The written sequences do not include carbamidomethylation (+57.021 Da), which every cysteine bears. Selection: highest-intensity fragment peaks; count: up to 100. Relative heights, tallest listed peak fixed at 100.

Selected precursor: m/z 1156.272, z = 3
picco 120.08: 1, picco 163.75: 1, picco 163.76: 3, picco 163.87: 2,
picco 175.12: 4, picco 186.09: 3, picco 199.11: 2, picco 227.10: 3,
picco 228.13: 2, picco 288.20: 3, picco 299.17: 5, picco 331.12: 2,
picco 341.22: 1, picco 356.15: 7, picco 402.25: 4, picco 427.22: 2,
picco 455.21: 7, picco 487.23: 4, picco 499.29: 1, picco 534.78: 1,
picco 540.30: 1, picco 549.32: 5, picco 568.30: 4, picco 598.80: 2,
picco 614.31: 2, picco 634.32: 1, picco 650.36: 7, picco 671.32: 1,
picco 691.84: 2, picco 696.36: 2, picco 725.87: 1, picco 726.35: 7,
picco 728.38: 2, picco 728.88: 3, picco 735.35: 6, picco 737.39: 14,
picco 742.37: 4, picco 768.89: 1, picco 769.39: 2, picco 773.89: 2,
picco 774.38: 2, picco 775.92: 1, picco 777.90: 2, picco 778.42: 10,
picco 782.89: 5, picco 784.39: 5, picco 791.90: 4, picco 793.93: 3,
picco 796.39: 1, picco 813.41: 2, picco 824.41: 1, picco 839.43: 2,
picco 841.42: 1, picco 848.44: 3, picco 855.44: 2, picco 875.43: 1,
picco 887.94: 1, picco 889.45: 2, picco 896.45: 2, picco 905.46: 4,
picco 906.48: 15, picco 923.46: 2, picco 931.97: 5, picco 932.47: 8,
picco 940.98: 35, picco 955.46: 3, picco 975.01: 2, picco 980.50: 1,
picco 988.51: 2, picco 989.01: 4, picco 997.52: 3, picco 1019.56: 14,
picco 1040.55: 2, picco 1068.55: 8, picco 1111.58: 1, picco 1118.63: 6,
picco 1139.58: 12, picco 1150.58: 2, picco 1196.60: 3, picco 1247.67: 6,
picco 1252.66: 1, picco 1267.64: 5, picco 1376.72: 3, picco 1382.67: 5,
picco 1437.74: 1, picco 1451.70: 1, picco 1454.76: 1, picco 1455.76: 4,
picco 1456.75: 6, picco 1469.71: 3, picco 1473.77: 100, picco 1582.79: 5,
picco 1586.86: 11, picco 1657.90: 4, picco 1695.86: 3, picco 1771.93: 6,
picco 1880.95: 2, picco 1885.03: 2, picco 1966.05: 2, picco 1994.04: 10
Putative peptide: TNDRPSIGNLAGAN[Deamidated]SLLNALPEEVIQQTFNLR
Confidence in the match: 0.99
Chemical formula: C149H244N44O51; Calculated mass: 3465.7852 Da; Cleavages seen: 27 of 31; From protein: Glycinin G3 (GY3, P11828); Residues: 422-453; Organism: Glycine max; Measured neutral mass: 3465.794 Da; Order not fixed by the main ion series: T1-D3, P5-I7
Annotated peaks:
m/z 120.08: imm F
m/z 175.12: y1+
m/z 186.09: internal NA
m/z 199.11: internal PE-CO
m/z 227.10: internal PE
m/z 228.13: internal NL
m/z 288.20: y2+
m/z 299.17: internal NLA
m/z 331.12: b3+
m/z 341.22: internal LLN
m/z 356.15: internal PEE
m/z 402.25: y3+
m/z 455.21: internal PEEV
m/z 487.23: b4+
m/z 534.78: b10++
m/z 549.32: y4+
m/z 568.30: internal PEEVI
m/z 598.80: b12++
m/z 634.32: b13++
m/z 650.36: y5+
m/z 691.84: b14++
m/z 696.36: internal PEEVIQ
m/z 726.35: b15-H2O++
m/z 728.38: y12-H2O++
m/z 728.88: y12-NH3++
m/z 735.35: b15++
m/z 737.39: y12++
m/z 778.42: y6+
m/z 782.89: b16-H2O++
m/z 784.39: b7+
m/z 791.90: b16++
m/z 793.93: y13++
m/z 839.43: b17-H2O++
m/z 841.42: b8+
m/z 848.44: b17++
m/z 889.45: y7-NH3+
m/z 896.45: b18-H2O++
m/z 905.46: b18++
m/z 906.48: y7+
m/z 931.97: b19-H2O++
m/z 932.47: b19-NH3++
m/z 940.98: b19++
m/z 955.46: b9+
m/z 988.51: b20-H2O++
m/z 989.01: b20-NH3++
m/z 997.52: b20++
m/z 1019.56: y8+
m/z 1040.55: a10+
m/z 1068.55: b10+
m/z 1118.63: y9+
m/z 1139.58: b11+
m/z 1150.58: p-NH3+++
m/z 1196.60: b12+
m/z 1247.67: y10+
m/z 1267.64: b13+
m/z 1376.72: y11+
m/z 1382.67: b14+
m/z 1451.70: b15-H2O+
m/z 1455.76: y12-H2O+
m/z 1456.75: y12-NH3+
m/z 1469.71: b15+
m/z 1473.77: y12+
m/z 1582.79: b16+
m/z 1586.86: y13+
m/z 1657.90: y14+
m/z 1695.86: b17+
m/z 1771.93: y15+
m/z 1880.95: b19+
m/z 1885.03: y16+
m/z 1966.05: a20+
m/z 1994.04: b20+

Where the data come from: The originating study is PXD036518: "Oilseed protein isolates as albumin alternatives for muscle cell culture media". Experimental condition: organism: Glycine max; material: soybean protein isolate; extract: alkaline extraction, acid precipitation, soluble at pH 7.2, ultrafiltration 3 kDa. Digestion protease: trypsin. Fragment spectra were generated by HCD and measured on Orbitrap Exploris 480.